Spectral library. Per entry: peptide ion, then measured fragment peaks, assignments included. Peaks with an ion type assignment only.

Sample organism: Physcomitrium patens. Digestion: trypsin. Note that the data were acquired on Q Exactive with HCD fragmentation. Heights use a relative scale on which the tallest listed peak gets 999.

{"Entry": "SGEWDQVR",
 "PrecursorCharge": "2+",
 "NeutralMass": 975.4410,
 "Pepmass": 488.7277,
 "mzs": [101.072, 102.055, 112.088, 117.066, 145.061, 159.092, 175.119, 259.140, 274.102, 274.186, 402.247, 517.273, 703.350],
 "intensities": [260, 497, 187, 211, 367, 366, 999, 372, 157, 200, 223, 555, 818],
 "ann": ["imm. Q", "imm. E", "imm. R-NH3", "a2", "b2", "imm. W", "y1", "y4++", "b3", "y2", "y3", "y4", "y5"]}
Confidence: confident